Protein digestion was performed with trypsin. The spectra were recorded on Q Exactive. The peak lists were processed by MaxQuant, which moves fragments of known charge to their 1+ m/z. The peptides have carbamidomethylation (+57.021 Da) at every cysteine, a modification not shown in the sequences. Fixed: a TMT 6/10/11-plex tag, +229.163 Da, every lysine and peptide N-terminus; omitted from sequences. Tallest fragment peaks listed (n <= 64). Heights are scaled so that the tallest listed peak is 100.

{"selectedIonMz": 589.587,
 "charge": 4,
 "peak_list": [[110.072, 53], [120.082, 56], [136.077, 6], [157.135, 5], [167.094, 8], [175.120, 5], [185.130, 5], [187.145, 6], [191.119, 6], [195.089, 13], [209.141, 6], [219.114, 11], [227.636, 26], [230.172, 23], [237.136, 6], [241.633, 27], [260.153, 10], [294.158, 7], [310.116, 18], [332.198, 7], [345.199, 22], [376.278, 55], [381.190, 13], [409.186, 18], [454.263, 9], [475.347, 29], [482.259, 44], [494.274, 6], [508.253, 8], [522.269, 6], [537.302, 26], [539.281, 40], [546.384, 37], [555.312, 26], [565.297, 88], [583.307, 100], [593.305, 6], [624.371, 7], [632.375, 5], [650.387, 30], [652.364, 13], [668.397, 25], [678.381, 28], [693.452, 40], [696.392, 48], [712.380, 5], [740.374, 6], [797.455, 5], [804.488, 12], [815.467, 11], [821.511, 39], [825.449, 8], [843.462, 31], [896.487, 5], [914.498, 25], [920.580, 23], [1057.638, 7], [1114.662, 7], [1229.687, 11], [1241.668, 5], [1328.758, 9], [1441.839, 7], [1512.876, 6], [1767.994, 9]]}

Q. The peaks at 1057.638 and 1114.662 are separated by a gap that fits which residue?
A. The interval measures 57.024 and matches glycine (G), residue mass 57.021.

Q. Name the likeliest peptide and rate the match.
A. DHTLFALVDGHVQFAVK, probability 0.99

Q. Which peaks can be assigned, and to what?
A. y1+ (376.278); y2+ (475.347); y3+ (546.384); y4+ (693.452); y5+ (821.511); y6+ (920.580); y7+ (1057.638); y8+ (1114.662); y9+ (1229.687); y10+ (1328.758); y11+ (1441.839); y12+ (1512.876); b1+ (345.199); b2+ (482.259); b2++ (241.633); b3+ (583.307); b4+ (696.392); b5+ (843.462); b6+ (914.498); b9+ (1241.668); y5-NH3+ (804.488); b3-H2O+ (565.297); b4-H2O+ (678.381); b5-H2O+ (825.449); b6-H2O+ (896.487); a2+ (454.263); a3+ (555.312); a4+ (668.397); a5+ (815.467); internal AL-CO (157.135); internal GH-CO (167.094); internal AL (185.130); internal FA-CO (191.119); internal GH (195.089); internal HV-CO (209.141); internal FA (219.114); internal HV (237.136); internal GHV (294.158); internal DGH (310.116); internal LFA (332.198); internal VDGH (409.186); imm H (110.072); imm F (120.082); cleaved tag (230.172)

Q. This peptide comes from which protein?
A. Large ribosomal subunit protein bL27 (rpmA, Q0K6P5), residues 56 to 72.

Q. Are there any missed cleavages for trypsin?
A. Zero.